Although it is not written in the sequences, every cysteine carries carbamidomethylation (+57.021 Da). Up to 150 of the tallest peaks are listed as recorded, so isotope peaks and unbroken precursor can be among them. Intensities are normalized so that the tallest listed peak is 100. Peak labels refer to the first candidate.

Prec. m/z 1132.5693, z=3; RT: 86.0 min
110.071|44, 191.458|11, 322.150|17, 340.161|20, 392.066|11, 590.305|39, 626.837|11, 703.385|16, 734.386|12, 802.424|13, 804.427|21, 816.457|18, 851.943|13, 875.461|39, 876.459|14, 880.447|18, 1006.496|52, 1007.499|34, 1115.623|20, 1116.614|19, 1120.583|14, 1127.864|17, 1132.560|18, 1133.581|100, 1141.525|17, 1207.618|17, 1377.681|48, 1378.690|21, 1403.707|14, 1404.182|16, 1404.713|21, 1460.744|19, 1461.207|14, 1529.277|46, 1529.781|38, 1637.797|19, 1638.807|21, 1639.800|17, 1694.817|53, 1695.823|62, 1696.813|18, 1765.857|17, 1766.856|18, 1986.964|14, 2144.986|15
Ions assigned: 1695.823: y16 isotope | 1694.817: y16 | 1006.496: y9 | 1377.681: y13 | 110.071: imm. H | 875.461: y8 | 590.305: b5 | 1007.499: y9 isotope | 1638.807: y15 isotope | 804.427: y7 | 1378.690: y13 isotope | 1115.623: b10 | 340.161: b3 | 1637.797: y15 | 1696.813: y16 2nd isotope | 1132.560: precursor 3+ | 1766.856: y17 isotope | 322.150: b3-H2O | 1765.857: y17 | 1639.800: y15 2nd isotope | 703.385: b6 | 876.459: y8 isotope | 1403.707: y27 2+ | 734.386: b14 2+ | 626.837: b11 2+
First choice: NPQHLLLEAVHSAGYAGPYGNSLMATEATINR
Estimated probability: 0.90
PTMs: none
Theoretical neutral mass: 3394.6728 Da
Error: +3.9 ppm
Matched intensity: 60%
Backbone bonds with an ion: 13 of 31
Protein: Uncharacterized protein (LOC101262892, A0A3Q7J3G4)
Protein positions: 205-236
Protein's organism: Solanum lycopersicum
Stretches of unproven order: N1-Q3, H4-L5, L7-V10, S12-G14, P18-Y19, G20-L23, T26-R32

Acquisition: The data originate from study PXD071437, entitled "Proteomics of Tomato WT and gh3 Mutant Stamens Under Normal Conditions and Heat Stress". The sample was prepared from Solanum lycopersicum. Proteins were subjected to digestion with trypsin. Instrument: Q Exactive.